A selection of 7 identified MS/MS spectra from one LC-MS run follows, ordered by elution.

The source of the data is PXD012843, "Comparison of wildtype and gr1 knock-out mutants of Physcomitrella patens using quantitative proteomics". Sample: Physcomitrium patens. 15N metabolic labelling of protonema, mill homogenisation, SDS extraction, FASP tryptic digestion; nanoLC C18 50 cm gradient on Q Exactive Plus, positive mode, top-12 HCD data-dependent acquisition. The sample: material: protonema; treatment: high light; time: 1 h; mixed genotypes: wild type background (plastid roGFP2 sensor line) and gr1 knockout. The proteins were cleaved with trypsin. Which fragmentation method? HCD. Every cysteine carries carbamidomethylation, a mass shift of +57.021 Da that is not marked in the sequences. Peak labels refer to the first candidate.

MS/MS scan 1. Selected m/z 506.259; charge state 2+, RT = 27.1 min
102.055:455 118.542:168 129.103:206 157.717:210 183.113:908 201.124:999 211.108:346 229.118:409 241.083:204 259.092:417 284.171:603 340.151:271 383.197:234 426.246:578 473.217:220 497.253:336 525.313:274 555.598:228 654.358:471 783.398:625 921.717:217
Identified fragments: 102.055 [a1+], 129.103 [y1-H2O+], 201.124 [a2+], 211.108 [b2-H2O+], 229.118 [b2+], 241.083 [EE-H2O internal], 259.092 [EE internal], 284.171 [y2+], 340.151 [b3-H2O+], 383.197 [y7-H2O++], 426.246 [y4+], 497.253 [precursor-H2O++], 525.313 [y5+], 654.358 [y6+], 783.398 [y7+]
Shortlist:
1. EVEEVAAHK: 0.99

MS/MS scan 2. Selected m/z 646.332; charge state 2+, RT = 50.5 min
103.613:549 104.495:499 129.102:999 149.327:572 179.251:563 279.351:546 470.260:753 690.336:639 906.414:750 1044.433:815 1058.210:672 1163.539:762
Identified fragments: 129.102 [y1-H2O+], 470.260 [y4+], 690.336 [y6+], 906.414 [y8+], 1163.539 [y11+]
Shortlist:
1. KGSISEYGPPEK: 0.90

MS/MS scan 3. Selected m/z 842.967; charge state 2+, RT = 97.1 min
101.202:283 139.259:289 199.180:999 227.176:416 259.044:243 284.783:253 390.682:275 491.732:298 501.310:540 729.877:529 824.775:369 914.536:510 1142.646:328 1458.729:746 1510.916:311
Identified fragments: 199.180 [a2+], 227.176 [b2+], 501.310 [y4+], 729.877 [y13++], 914.536 [y8+], 1142.646 [y10+]
Shortlist:
1. IINSDEVQSVVRPTK: 0.90

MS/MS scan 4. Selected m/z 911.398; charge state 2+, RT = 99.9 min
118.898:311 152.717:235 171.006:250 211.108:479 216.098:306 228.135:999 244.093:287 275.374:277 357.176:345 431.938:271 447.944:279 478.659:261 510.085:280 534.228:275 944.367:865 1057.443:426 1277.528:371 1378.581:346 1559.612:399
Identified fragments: 211.108 [b2-NH3+], 216.098 [NE-CO internal], 228.135 [b2+], 244.093 [NE internal], 357.176 [b3+], 534.228 [y4-NH3+], 944.367 [y7+], 1057.443 [y8+], 1277.528 [y10+], 1378.581 [y11+]
Shortlist:
1. LNESTGYIDYDQM[Oxidation]EK: 0.90

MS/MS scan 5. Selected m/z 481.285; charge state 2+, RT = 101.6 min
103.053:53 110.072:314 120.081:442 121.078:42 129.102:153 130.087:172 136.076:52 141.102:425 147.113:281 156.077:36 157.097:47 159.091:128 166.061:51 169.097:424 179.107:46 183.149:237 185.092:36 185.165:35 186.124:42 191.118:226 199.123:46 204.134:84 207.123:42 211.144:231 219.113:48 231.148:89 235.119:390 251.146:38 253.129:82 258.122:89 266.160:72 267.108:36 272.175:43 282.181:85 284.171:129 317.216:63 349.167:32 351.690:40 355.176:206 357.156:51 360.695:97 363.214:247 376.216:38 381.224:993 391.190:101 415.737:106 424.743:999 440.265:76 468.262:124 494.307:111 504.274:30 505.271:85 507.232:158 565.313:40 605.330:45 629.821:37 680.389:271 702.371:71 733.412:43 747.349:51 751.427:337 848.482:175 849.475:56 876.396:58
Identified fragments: 110.072 [imm(H)], 129.102 [y1-H2O+], 130.087 [y1-NH3+], 141.102 [PA-CO internal], 147.113 [y1+], 159.091 [imm(W)], 169.097 [PA internal], 183.149 [a2+], 207.123 [PH-CO internal], 211.144 [b2+], 235.119 [PH internal], 258.122 [AW internal], 266.160 [y2-H2O+], 282.181 [b3+], 284.171 [y2+], 355.176 [PAW internal], 363.214 [y3-H2O+], 376.216 [y6++], 381.224 [y3+], 424.743 [y7++], 440.265 [a4+], 468.262 [b4+], 494.307 [y4+], 565.313 [PAWIP internal], 680.389 [y5+], 702.371 [PAWIPH internal], 751.427 [y6+], 848.482 [y7+]
Shortlist:
1. LPAWIPHK: 0.99

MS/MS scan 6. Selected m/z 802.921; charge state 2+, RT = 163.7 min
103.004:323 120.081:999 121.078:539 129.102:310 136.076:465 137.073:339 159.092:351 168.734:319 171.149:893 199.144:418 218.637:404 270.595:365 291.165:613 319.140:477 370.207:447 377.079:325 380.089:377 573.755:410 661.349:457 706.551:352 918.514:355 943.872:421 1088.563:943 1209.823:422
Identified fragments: 120.081 [imm(F)], 129.102 [y1-H2O+], 171.149 [a2+], 199.144 [b2+], 291.165 [y3+], 319.140 [NGF internal], 370.207 [b4+], 661.349 [y7+], 1088.563 [y11+]
Shortlist:
1. VVNGFADQIADALSGK: 0.90

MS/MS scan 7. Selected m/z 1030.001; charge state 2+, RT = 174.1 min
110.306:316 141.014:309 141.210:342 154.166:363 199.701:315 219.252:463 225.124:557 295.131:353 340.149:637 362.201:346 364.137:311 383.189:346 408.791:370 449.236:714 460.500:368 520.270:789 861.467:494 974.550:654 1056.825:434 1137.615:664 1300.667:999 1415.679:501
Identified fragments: 225.124 [b2-H2O+], 340.149 [b3-H2O+], 362.201 [y4+], 449.236 [y5+], 520.270 [y6+], 861.467 [y9+], 974.550 [y10+], 1137.615 [y11+], 1300.667 [y12+], 1415.679 [y13+]
Shortlist:
1. ELDANTDYYIDLLASGTGK: 0.90